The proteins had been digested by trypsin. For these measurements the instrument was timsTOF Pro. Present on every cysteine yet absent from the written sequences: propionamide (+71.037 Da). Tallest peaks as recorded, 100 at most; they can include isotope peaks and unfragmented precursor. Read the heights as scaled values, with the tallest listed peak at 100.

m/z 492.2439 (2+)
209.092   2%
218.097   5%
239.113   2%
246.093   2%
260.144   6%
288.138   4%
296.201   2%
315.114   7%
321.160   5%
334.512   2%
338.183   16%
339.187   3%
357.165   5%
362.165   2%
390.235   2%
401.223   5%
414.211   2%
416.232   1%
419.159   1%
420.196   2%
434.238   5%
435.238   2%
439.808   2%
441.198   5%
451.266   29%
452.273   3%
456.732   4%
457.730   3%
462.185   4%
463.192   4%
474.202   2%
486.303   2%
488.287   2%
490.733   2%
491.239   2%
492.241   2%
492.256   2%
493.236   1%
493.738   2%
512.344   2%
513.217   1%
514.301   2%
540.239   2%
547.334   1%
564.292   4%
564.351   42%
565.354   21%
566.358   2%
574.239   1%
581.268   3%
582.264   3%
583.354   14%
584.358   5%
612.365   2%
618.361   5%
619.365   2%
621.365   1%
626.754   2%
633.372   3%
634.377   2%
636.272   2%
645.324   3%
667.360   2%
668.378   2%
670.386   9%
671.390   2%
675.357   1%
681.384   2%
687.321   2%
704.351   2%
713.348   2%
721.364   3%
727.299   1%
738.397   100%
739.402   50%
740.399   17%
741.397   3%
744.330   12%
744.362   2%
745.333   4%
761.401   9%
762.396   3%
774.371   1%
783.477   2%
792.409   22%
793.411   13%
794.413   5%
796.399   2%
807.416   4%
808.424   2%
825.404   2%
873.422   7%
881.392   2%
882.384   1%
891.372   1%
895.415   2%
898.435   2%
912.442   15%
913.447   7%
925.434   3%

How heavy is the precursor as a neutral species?
982.473 Da, from (m/z − 1.00728) × 2.

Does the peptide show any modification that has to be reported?
No, nothing to report.

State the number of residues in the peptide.
A total of 7 residues.

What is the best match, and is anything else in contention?
1. ACCLLYR [firm, 99%]

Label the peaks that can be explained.
ion	m/z
y2	338.18
y3	451.27
y4	564.35
y5	738.40
y6	912.44
y6++	456.73
b2	246.09
y2-NH3	321.16
y3-NH3	434.24
y5-NH3	721.36
y6-NH3	895.42
a2	218.10
p++	492.24
internal CL-CO	260.14
internal CL	288.14
internal CLL	401.22
internal CCL	462.19
y2 M+1	339.19
y3-NH3 M+1	435.24
y3 M+1	452.27
y4 M+1	565.35
y4 M+2	566.36
y5 M+1	739.40
y5 M+2	740.40
y5 M+3	741.40
y6 M+1	913.45

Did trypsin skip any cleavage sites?
None were missed.

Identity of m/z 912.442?
m/z 912.442 is assigned as y6, that is, the last 6 residues (CCLLYR), charge 1+.

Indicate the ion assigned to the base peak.
m/z 738.397 is labelled y5, which refers to the last 5 residues (CLLYR), charge 1+.

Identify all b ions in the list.
b2.